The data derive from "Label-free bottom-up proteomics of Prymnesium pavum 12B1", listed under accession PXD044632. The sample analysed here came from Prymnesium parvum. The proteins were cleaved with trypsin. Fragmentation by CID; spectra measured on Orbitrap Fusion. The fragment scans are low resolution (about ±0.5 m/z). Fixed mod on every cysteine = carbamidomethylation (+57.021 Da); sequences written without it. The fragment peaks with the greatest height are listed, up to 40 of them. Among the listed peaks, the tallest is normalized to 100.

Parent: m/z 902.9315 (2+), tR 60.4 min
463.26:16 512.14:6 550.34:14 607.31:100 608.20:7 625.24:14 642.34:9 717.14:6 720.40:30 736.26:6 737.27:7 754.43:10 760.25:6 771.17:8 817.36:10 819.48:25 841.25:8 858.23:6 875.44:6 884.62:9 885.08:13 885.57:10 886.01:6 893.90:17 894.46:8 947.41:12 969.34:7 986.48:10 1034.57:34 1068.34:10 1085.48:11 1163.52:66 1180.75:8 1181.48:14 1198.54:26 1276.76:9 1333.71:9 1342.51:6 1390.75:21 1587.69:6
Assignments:
- y(5), 463.26
- y(6), 550.34
- y(7), 607.31
- y(8), 720.40
- y(9), 819.48
- y(10), 947.41
- y(11), 1034.57
- y(12), 1163.52
- y(13), 1276.76
- y(14), 1333.71
- y(15), 1390.75
- y(16)^2, 760.25
- y(17)^2, 817.36
- b(7), 642.34
- b(8), 771.17
- b(9), 858.23
- b(10), 986.48
- b(11), 1085.48
- b(12), 1198.54
- b(14), 1342.51
- b(17), 1587.69
- b(6)-17, 512.14
- b(7)-17, 625.24
- b(8)-17, 754.43
- b(9)-17, 841.25
- b(10)-17, 969.34
- b(12)-18, 1180.75
- b(12)-17, 1181.48
- precursor-18^2, 893.90
- y(7) M+1, 608.20
ID: GNNEGGIESQVIGSSASAK, near certain
Mods: none; Monoisotopic mass: 1803.8599 Da; Error: -6.3 ppm; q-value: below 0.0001; From protein: Peptidase C1A papain C-terminal domain-containing protein (AB1Y20_006250, A0AB34J3G5); Protein positions: 336-354; Observed mass: 1803.848 Da; Residues whose order the peaks leave open: G1-N2, S15-S17, A18-K19